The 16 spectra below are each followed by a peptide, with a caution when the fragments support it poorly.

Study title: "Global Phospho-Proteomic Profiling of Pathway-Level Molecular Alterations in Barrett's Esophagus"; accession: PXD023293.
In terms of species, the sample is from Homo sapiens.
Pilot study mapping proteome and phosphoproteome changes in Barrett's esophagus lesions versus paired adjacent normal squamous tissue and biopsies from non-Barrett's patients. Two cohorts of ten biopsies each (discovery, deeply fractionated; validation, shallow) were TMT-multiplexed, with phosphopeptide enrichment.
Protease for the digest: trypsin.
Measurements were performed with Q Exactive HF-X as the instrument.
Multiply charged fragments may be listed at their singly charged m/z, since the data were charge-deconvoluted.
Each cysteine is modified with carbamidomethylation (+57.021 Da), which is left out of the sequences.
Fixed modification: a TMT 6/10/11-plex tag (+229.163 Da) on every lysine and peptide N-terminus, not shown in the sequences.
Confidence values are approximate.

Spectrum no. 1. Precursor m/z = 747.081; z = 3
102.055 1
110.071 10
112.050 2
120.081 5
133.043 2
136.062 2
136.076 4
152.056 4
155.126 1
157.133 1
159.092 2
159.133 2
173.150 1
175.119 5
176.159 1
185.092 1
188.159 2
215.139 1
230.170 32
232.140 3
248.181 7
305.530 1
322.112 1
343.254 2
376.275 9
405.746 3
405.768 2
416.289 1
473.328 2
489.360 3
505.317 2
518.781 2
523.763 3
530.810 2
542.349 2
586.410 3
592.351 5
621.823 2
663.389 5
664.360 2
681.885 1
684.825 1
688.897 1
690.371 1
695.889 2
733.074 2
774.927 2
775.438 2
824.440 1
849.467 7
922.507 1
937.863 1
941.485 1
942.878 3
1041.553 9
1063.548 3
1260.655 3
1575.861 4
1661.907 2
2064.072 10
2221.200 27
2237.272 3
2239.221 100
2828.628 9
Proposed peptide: RYDRNEITIWASEK
Conf.: good
Other contenders: none in contention
Order not shown by the fragments: R1-D3, R4-E6, I7-I9
Assignments:
102.055 1 immonium E
110.071 10 ?
112.050 2 ?
120.081 5 ?
133.043 2 ?
136.062 2 ?
136.076 4 immonium Y
152.056 4 ?
155.126 1 ?
157.133 1 ?
159.092 2 immonium W
159.133 2 ?
173.150 1 ?
175.119 5 ?
176.159 1 ?
185.092 1 ?
188.159 2 ?
215.139 1 ?
230.170 32 tag ion
232.140 3 ?
248.181 7 ?
305.530 1 ?
322.112 1 ?
343.254 2 ?
376.275 9 y1
405.746 3 ?
405.768 2 ?
416.289 1 ?
473.328 2 ?
489.360 3 ?
505.317 2 y2
518.781 2 ?
523.763 3 b6-NH3 2+
530.810 2 ?
542.349 2 ?
586.410 3 ?
592.351 5 y3
621.823 2 ?
663.389 5 y4
664.360 2 b3
681.885 1 ?
684.825 1 ?
688.897 1 ?
690.371 1 ?
695.889 2 b9 2+
733.074 2 ?
774.927 2 ?
775.438 2 ?
824.440 1 b11 2+
849.467 7 y5
922.507 1 ?
937.863 1 ?
941.485 1 ?
942.878 3 ?
1041.553 9 ?
1063.548 3 b6
1260.655 3 b8-NH3
1575.861 4 y11
1661.907 2 ?
2064.072 10 ?
2221.200 27 ?
2237.272 3 ?
2239.221 100 prec
2828.628 9 ?

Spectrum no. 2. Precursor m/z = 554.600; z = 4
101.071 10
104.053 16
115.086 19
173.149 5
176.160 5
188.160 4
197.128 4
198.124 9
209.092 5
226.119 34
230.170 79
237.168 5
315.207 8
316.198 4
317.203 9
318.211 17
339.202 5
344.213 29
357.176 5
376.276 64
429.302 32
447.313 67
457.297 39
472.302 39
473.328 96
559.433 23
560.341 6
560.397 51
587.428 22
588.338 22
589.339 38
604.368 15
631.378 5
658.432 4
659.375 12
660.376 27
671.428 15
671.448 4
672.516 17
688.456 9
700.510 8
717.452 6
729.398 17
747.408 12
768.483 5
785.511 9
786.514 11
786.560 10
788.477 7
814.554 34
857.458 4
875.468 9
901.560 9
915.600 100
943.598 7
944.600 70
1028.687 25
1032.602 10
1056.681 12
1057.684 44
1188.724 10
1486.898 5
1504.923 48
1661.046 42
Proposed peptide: NITEKARALEAALK
Conf.: speculative
Other contenders: none in contention
Assignments:
101.071 10 ?
104.053 16 ?
115.086 19 ?
173.149 5 ?
176.160 5 ?
188.160 4 ?
197.128 4 ?
198.124 9 ?
209.092 5 ?
226.119 34 ?
230.170 79 tag ion
237.168 5 ?
315.207 8 ?
316.198 4 ?
317.203 9 ?
318.211 17 ?
339.202 5 ?
344.213 29 b1
357.176 5 ?
376.276 64 y1
429.302 32 a2
447.313 67 ?
457.297 39 b2
472.302 39 ?
473.328 96 ?
559.433 23 ?
560.341 6 ?
560.397 51 y3
587.428 22 ?
588.338 22 ?
589.339 38 ?
604.368 15 ?
631.378 5 ?
658.432 4 ?
659.375 12 ?
660.376 27 ?
671.428 15 ?
671.448 4 ?
672.516 17 ?
688.456 9 ?
700.510 8 ?
717.452 6 ?
729.398 17 ?
747.408 12 ?
768.483 5 ?
785.511 9 ?
786.514 11 ?
786.560 10 ?
788.477 7 ?
814.554 34 ?
857.458 4 ?
875.468 9 ?
901.560 9 ?
915.600 100 ?
943.598 7 ?
944.600 70 y7
1028.687 25 ?
1032.602 10 ?
1056.681 12 ?
1057.684 44 ?
1188.724 10 ?
1486.898 5 ?
1504.923 48 ?
1661.046 42 ?

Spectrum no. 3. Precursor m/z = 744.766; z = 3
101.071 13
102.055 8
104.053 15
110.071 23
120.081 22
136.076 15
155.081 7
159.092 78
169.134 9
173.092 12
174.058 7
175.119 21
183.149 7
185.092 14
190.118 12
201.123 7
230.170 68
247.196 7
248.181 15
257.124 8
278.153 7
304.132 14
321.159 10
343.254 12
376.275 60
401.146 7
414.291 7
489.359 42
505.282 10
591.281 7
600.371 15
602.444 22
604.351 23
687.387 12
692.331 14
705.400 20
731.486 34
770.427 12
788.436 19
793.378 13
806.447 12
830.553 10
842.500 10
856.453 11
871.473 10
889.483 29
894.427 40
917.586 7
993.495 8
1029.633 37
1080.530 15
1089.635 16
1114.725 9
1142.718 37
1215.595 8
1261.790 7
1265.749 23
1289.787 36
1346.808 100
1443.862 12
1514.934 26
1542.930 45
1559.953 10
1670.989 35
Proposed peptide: unidentified

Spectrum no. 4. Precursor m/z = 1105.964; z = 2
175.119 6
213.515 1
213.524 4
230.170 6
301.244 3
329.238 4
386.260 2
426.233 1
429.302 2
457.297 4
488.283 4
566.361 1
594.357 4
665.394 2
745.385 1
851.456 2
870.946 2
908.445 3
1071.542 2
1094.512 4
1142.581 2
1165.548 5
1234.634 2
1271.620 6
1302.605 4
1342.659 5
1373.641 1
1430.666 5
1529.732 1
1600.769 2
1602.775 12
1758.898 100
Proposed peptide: no peptide assigned

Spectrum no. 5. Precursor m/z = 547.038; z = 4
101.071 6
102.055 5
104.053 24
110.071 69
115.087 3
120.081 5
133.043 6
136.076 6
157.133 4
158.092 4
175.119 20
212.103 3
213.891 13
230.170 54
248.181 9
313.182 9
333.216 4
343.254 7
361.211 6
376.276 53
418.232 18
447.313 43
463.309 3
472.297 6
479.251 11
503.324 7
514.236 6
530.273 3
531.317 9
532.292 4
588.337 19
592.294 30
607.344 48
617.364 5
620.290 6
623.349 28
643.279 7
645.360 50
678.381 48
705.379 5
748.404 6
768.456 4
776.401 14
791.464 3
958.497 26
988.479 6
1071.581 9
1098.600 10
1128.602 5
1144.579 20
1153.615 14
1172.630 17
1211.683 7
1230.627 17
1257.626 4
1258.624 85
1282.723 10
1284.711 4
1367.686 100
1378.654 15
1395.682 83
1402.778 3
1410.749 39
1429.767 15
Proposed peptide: no confident match

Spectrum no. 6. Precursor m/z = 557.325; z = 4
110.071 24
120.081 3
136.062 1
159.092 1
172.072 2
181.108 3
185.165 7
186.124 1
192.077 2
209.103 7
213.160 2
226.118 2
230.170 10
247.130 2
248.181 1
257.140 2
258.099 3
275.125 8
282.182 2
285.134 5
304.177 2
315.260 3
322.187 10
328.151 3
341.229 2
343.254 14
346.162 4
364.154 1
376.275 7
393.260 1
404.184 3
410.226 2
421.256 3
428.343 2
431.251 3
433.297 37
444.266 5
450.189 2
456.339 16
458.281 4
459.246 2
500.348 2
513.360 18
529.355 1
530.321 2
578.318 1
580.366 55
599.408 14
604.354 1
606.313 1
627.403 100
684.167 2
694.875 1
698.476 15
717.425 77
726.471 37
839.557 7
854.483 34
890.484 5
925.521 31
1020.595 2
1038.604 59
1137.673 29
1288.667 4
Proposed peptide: not identified

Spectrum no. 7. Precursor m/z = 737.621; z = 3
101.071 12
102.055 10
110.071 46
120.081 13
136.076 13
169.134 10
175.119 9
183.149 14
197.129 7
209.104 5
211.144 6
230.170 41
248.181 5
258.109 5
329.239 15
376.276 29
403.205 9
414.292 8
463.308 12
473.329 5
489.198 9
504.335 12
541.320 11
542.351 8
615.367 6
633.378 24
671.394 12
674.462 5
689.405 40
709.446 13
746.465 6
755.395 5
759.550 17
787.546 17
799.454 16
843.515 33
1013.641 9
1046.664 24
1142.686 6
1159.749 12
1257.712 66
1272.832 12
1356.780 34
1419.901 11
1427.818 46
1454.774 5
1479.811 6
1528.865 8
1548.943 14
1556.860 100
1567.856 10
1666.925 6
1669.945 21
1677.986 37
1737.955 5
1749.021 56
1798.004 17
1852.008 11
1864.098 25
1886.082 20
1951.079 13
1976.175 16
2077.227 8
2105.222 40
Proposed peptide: no peptide assigned

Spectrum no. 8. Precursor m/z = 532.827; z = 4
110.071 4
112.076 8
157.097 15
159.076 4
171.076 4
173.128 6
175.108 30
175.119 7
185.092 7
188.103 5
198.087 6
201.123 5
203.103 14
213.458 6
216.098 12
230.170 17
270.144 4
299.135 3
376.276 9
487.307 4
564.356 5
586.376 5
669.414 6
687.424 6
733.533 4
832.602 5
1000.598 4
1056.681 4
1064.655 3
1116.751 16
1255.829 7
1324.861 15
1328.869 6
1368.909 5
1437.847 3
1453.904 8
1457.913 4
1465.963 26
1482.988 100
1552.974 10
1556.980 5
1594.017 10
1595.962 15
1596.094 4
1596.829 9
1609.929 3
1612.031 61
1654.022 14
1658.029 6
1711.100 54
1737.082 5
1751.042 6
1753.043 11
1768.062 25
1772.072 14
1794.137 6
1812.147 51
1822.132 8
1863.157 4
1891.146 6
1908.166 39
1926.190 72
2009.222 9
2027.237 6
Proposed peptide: no reliable match

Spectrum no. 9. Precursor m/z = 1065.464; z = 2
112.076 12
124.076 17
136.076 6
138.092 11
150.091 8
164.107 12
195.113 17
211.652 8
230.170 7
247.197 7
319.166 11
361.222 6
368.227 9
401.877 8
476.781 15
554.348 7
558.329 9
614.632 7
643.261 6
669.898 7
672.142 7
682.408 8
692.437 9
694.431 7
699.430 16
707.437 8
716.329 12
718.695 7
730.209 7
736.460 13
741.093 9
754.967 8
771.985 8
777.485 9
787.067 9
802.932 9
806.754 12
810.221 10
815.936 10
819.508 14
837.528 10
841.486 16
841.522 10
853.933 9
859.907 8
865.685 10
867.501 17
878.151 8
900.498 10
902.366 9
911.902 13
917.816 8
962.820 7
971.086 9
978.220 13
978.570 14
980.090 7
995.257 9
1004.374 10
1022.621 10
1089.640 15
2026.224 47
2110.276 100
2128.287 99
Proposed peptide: none found

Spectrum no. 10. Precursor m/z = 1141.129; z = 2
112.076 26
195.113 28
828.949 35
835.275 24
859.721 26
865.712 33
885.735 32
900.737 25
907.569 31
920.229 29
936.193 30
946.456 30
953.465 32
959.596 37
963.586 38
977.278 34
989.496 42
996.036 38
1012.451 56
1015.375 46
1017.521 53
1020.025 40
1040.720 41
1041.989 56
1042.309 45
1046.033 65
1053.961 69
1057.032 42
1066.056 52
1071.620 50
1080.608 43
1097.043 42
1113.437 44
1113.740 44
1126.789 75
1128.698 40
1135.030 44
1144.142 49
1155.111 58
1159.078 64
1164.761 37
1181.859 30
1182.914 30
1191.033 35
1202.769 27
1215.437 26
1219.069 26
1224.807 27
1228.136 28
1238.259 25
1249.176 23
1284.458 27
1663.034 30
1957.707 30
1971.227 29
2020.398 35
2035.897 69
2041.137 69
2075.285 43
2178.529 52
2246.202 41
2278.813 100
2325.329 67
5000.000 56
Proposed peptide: unassigned

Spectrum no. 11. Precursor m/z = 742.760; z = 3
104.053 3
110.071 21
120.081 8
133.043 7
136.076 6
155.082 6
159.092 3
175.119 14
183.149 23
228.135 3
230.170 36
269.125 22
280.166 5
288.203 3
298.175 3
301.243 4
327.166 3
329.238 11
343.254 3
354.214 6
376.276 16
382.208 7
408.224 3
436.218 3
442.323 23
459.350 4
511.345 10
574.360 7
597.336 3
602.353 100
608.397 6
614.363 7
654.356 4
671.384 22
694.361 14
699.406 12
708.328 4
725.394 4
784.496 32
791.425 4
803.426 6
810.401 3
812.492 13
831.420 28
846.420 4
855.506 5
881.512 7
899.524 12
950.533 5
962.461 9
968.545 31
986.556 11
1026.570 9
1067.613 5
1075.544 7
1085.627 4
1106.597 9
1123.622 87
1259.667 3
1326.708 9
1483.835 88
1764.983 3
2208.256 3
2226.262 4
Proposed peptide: no reliable match

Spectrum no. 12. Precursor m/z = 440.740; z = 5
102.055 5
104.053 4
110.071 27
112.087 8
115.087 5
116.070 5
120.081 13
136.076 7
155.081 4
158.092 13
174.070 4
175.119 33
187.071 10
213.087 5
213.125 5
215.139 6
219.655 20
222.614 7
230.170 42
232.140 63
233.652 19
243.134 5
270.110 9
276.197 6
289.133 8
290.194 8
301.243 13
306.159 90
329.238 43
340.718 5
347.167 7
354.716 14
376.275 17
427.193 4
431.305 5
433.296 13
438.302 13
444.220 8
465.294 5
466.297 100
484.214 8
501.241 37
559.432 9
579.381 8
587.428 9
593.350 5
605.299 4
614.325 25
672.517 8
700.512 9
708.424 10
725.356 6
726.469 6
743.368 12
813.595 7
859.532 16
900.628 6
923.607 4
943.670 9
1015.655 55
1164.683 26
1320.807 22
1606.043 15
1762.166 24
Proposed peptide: unassigned

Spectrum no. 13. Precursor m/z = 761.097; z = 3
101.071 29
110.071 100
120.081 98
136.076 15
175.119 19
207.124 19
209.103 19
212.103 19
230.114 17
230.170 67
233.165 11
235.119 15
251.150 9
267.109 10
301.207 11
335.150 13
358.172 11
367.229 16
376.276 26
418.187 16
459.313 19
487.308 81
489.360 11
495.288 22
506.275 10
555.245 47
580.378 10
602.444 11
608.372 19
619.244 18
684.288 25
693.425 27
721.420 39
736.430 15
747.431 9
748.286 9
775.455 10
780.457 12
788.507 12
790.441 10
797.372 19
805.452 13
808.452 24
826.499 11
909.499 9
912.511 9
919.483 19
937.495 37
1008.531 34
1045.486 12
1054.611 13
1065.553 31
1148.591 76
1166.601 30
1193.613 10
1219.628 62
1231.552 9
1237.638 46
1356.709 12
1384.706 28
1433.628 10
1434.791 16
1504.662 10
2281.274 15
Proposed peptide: none found

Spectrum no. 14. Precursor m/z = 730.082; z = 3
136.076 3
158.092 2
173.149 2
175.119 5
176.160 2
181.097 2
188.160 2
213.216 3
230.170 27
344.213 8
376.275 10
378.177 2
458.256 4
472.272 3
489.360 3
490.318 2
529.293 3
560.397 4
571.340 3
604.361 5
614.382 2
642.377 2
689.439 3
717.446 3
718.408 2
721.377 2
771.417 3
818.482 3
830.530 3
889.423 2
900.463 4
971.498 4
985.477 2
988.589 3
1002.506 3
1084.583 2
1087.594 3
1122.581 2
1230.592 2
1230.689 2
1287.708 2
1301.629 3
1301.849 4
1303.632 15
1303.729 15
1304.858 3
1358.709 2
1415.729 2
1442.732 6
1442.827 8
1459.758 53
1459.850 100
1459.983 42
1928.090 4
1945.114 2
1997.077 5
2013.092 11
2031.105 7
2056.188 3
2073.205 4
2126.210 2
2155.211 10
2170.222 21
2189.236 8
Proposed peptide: no reliable match

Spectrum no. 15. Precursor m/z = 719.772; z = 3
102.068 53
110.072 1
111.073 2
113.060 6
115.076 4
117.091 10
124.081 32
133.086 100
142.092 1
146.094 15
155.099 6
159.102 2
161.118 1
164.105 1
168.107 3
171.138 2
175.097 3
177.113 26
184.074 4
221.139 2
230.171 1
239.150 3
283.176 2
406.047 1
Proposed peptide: not identified

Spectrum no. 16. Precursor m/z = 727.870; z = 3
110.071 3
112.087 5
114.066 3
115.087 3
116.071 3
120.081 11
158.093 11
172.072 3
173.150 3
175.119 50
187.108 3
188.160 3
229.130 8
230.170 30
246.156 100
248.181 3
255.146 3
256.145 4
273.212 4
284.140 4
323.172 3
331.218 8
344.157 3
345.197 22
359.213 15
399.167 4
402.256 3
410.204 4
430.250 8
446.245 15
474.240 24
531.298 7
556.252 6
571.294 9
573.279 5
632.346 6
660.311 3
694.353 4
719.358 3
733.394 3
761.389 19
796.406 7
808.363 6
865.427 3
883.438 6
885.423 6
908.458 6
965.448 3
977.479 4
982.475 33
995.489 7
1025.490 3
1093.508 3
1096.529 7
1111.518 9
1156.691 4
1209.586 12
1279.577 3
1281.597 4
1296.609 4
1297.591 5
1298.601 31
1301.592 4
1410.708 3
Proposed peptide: unidentified